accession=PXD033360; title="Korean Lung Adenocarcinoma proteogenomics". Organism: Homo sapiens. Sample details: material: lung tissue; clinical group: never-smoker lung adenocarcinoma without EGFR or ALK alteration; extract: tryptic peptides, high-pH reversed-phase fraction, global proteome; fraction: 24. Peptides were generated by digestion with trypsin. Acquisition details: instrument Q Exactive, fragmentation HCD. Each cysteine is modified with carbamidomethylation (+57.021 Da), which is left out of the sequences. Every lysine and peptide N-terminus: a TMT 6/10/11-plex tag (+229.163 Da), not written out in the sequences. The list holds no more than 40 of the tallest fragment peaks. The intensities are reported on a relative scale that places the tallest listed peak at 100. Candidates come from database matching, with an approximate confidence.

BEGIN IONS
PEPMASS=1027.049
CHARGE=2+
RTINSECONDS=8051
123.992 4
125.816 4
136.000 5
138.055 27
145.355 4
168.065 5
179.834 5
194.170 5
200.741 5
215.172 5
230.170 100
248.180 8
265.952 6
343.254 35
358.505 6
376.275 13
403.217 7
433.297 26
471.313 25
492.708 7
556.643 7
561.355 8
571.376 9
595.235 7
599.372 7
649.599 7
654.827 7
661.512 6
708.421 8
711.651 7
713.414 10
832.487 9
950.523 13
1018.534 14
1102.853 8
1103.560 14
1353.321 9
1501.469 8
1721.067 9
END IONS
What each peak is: 376.275 (y1+ +K) | 433.297 (y2+ +G) | 561.355 (y3+ +Q) | 708.421 (y4+ +F) | 950.523 (y6+ +NQ) | 343.254 (b1+ +L) | 471.313 (b2+ +Q) | 599.372 (b3+ +Q) | 713.414 (b4+ +N) | 1103.560 (b7+ +FQD) | 571.376 (a3+) | 1018.534 (precursor-NH3++) | 230.170 (cleaved tag)
Best candidate: LQQNFQDNQFQGK - high, 99%
Modified residues: only the fixed ones | Calculated monoisotopic mass: 2052.0794 Da | Bonds covered: 9 of 12 | Protein match: Neutrophil gelatinase-associated lipocalin (LCN2, P80188) | Residues: 38-50 | Taxon: Homo sapiens | Precursor neutral mass: 2052.083 Da | Peptide ends: one end was not made by the enzyme | Residues whose order the peaks leave open: F5-D7, N8-Q9